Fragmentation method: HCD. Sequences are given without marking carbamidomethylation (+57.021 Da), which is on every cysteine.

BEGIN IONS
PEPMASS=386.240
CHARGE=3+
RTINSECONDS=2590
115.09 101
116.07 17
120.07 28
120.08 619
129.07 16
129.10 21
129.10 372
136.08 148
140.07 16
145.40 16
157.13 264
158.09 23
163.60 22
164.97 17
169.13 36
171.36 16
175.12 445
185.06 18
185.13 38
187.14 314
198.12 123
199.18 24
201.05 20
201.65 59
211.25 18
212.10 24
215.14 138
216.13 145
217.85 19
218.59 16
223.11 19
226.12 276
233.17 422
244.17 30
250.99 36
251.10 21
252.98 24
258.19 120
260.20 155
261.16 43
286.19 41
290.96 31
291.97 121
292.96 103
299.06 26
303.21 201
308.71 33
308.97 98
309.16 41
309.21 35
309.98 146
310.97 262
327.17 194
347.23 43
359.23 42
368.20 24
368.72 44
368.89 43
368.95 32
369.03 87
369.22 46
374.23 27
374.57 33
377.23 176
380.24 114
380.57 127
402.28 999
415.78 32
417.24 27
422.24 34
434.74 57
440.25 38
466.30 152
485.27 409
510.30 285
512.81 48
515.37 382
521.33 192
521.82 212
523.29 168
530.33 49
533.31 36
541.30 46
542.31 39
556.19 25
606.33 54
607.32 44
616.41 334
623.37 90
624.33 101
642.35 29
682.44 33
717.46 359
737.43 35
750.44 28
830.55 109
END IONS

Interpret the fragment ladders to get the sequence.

Precursor: m/z 386.240; charge: 3+; neutral mass: 1155.698 Da.

Start at 19.018 (water plus a proton) and follow the y series from the C-terminus:
y1 175.12: +156.10 = R
y2 303.21: +128.09 = K
y3 402.28: +99.07 = V
y4 515.37: +113.09 = L/I
y5 616.41: +101.04 = T
y6 717.46: +101.05 = T
y7 830.55: +113.09 = L/I
From the final y ion to the whole peptide (MH+): 326.16 = an unresolved gap

b series, read from the N-terminus, starting from a proton (1.007):
b2 226.12: +225.11 = possibly P + Q (order not shown)
b3 327.17: +101.05 = T
b4 440.25: +113.08 = L/I
b5 541.30: +101.05 = T
b6 642.35: +101.05 = T

These steps get as far as [gap 225.11]TLTTLVKR, leaving the gaps open. Any L could be I.

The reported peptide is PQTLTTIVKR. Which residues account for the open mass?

The gap of 225.11 is PQ, calculated 225.111.
Whole peptide: calculated 1155.698 Da, measured 1155.698.

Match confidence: near certain
Explained peaks:
| m/z | ion |
|---|---|
| 175.12 | y1 |
| 303.21 | y2 |
| 402.28 | y3 |
| 201.65 | y3 2+ |
| 515.37 | y4 |
| 258.19 | y4 2+ |
| 616.41 | y5 |
| 308.71 | y5 2+ |
| 717.46 | y6 |
| 359.23 | y6 2+ |
| 830.55 | y7 |
| 415.78 | y7 2+ |
| 466.30 | y8 2+ |
| 530.33 | y9 2+ |
| 226.12 | b2 |
| 327.17 | b3 |
| 440.25 | b4 |
| 541.30 | b5 |
| 642.35 | b6 |
| 158.09 | y1-NH3 |
| 286.19 | y2-NH3 |
| 521.33 | y9-H2O 2+ |
| 521.82 | y9-NH3 2+ |
| 309.16 | b3-H2O |
| 422.24 | b4-H2O |
| 523.29 | b5-H2O |
| 624.33 | b6-H2O |
| 198.12 | a2 |
| 380.24 | p-H2O 3+ |
| 380.57 | p-NH3 3+ |
| 187.14 | TL-CO internal |
| 215.14 | TL internal |
| 417.24 | TLTT internal |